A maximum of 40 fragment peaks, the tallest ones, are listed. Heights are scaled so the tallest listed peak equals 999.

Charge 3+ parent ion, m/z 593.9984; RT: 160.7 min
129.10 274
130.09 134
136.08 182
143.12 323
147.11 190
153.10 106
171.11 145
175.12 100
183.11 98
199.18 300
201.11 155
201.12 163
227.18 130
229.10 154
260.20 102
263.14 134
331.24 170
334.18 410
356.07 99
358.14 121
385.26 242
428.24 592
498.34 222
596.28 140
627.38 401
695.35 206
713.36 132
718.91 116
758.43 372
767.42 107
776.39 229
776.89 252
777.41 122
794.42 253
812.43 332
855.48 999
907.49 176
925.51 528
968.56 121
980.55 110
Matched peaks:
mz,ion
175.12,y1 +R
385.26,y3 +PI
498.34,y4 +L
627.38,y5 +E
758.43,y6 +M
855.48,y7 +P
428.24,y7^2
968.56,y8 +L
713.36,b6
812.43,b7 +V
925.51,b8 +L
596.28,b5-H2O
695.35,b6-H2O
794.42,b7-H2O
907.49,b8-H2O
201.12,a2
201.11,internal PM-CO
229.10,internal PM
358.14,internal PME
Proposed sequence: EVDNRVVLPMELPIR
Match confidence: firm
Modifications: none | Theoretical neutral mass: 1778.9713 Da | Bond coverage: 8 of 14 | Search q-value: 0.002 | Peptide ends: one end was not made by the enzyme | Residues the ladder does not order: E1-V6, P13-I14

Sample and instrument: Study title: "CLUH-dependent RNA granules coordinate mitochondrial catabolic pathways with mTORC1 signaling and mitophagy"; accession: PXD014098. The material is from Mus musculus. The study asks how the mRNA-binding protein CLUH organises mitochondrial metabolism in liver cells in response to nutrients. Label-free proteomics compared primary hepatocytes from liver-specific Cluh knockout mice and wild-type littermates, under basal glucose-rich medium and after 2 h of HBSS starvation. Sample conditions: material: primary hepatocytes; genotype: liver-specific Cluh knockout. The proteins underwent trypsin digestion. Spectra were recorded on Q Exactive using HCD fragmentation.